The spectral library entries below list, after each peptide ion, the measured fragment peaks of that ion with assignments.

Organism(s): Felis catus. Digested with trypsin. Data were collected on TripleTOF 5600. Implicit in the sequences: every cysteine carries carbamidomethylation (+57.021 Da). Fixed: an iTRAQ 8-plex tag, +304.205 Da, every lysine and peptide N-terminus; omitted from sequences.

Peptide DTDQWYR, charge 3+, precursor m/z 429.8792
    101.07;4 = Imm-Q
    112.09;3 = Imm-R-NH3
    129.07;4
    130.07;21
    130.10;3
    132.08;11
    133.06;6
    136.04;4
    136.07;49 = Imm-Y
    143.11;5
    145.11;8
    147.11;4
    149.12;5
    152.61;4
    153.06;5
    156.08;3
    158.09;15 = y1-NH3
    159.09;46 = Imm-W
    170.06;7
    171.08;4
    175.12;59 = y1
    188.15;7
    190.15;4
    192.16;4
    199.07;9 = TD-H2O internal
    201.18;10
    203.18;7
    205.19;5
    206.09;14
    217.08;6 = TD internal
    219.19;5
    225.10;5
    244.09;6 = DQ internal
    269.14;7
    270.12;16
    287.15;6
    297.14;6
    298.12;5
    305.13;5
    305.21;67
    305.21;6 = whole tag
    308.10;6
    321.16;25 = y2-NH3
    322.24;6
    338.18;68 = y2
    350.12;4
    419.24;6
    420.24;100 = b1
    477.25;4
    490.20;4
    490.22;5
    503.26;4
    503.28;17 = b2-H2O
    507.23;5 = y3-NH3
    521.29;9 = b2
    524.26;54 = y3
    634.31;5 = y4-H2O
    634.32;4
    635.30;56 = y4-NH3
    636.32;21 = b3
    652.32;31 = y4
    653.35;6
    764.36;4
    767.36;7 = y5
ID confidence: confident, 99%